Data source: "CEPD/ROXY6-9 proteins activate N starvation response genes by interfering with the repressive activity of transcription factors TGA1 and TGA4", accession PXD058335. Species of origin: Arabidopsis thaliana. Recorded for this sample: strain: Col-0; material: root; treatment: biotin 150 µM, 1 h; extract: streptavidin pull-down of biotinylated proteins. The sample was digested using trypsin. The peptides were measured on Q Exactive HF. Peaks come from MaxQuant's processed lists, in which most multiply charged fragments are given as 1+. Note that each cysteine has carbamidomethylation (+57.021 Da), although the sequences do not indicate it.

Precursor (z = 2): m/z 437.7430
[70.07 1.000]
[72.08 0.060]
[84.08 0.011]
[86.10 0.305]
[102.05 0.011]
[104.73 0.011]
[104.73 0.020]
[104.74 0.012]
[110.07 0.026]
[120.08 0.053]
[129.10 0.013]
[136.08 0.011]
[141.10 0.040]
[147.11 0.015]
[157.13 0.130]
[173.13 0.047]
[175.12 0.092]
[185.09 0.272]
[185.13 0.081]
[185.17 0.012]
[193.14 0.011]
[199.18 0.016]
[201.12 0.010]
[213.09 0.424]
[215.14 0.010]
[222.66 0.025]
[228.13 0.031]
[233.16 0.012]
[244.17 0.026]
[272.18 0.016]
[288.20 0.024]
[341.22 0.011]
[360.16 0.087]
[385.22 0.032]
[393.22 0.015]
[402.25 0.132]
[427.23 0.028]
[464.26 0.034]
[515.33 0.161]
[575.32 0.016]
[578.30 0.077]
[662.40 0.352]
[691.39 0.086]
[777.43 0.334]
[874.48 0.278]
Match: PDFINIR
Estimated probability: 99%
Mods: none
Elemental formula: C40H63N11O11
Precursor mass error: +0.7 ppm
Intensity explained: 80%
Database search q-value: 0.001
Precursor neutral mass: 873.471 Da
Identified fragments: {"70.07": "imm. P", "86.10": "imm. L/I", "120.08": "imm. F", "175.12": "y1", "185.09": "a2", "213.09": "b2", "228.13": "int(IN)", "288.20": "y2", "341.22": "int(INI)", "360.16": "b3", "385.22": "y3-NH3", "402.25": "y3", "515.33": "y4", "662.40": "y5", "777.43": "y6", "874.48": "precursor"}